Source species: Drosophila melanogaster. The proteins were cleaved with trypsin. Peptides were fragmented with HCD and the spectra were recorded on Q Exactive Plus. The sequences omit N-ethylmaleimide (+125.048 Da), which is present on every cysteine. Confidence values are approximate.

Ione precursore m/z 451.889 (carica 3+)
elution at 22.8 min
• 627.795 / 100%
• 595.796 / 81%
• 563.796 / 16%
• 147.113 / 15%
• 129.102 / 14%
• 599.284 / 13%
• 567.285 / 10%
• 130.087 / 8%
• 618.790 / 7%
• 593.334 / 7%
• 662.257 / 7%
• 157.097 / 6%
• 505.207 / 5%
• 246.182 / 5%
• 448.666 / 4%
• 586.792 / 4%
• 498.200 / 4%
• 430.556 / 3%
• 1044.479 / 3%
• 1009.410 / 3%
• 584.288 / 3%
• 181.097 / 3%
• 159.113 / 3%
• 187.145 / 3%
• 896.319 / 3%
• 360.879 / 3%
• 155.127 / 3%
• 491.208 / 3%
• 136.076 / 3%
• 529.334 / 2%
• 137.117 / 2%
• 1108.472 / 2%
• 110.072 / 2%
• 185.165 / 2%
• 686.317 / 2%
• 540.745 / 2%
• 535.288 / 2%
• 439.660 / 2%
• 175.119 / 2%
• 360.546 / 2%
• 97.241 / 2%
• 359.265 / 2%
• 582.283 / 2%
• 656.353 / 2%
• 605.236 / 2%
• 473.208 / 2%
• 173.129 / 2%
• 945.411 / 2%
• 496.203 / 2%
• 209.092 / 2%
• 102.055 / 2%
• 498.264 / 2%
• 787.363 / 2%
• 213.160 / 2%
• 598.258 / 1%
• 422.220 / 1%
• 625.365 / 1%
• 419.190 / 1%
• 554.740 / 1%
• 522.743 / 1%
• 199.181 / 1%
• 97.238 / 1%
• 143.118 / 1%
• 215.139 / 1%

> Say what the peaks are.
102.055 imm E; 129.102 a2+; 130.087 y1-NH3+; 147.113 y1+; 157.097 b2+; 185.165 internal-LV-CO; 213.160 internal-LV; 246.182 y2+; 359.265 y3+; 430.556 p-CH4SO+++; 498.200 b9++; 529.334 y5-CH4SO+; 554.740 b10++; 567.285 y10-CH4SO++; 593.334 y5+; 595.796 y11-CH4SO++; 599.284 y10++; 618.790 y11-H2O++; 627.795 y11++; 1044.479 b10-CH4SO+; 1108.472 b10+

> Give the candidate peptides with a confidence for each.
VGGRM(ox)EDSM(ox)LVK 99%